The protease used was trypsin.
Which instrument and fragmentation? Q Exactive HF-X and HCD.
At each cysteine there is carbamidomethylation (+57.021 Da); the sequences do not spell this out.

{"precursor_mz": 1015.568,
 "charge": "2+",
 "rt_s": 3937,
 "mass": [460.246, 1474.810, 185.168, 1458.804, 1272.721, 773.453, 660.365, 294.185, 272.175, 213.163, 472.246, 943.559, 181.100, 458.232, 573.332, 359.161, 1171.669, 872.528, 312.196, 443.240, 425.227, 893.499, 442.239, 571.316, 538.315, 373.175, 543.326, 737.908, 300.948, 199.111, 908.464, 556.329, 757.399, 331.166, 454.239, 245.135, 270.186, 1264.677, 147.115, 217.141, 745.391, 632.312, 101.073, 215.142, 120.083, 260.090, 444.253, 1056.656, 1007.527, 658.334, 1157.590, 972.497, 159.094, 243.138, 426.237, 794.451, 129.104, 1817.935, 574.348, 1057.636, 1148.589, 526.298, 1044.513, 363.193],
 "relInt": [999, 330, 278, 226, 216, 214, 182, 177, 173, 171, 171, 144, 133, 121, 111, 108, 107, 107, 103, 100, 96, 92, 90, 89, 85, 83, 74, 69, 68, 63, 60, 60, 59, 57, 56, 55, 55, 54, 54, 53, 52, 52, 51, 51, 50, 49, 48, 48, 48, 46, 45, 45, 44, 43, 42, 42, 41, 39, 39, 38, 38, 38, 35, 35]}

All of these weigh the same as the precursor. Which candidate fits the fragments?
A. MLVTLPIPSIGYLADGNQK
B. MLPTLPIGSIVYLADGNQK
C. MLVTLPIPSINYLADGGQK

MLPTLPIGSIVYLADGNQK (B).

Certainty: confident, 99%
Explained peaks:
| m/z | ion |
|---|---|
| 101.073 | Q immonium |
| 129.104 | y1-H2O |
| 147.115 | y1 |
| 217.141 | a2 |
| 245.135 | b2 |
| 425.227 | b4-H2O |
| 443.240 | b4 |
| 538.315 | b5-H2O |
| 556.329 | b5 |
| 632.312 | y6 |
| 737.908 | y14(2+) |
| 745.391 | y7 |
| 794.451 | y15(2+) |
| 893.499 | y17(2+) |
| 908.464 | y8 |
| 1007.527 | y9 |
| 1264.677 | y12 |
| 1474.810 | y14 |
Likely co-fragmented peptide: VIGSDVWTDLAVLSIPSEK (2+), giving b2 213.163, b3 270.186, y3 363.193, y4 460.246, b5 472.246, b6 571.316, y5 573.332, y6 660.365, b7 757.399, y7 773.453, y9 943.559, y11 1171.669, y12 1272.721, y13 1458.804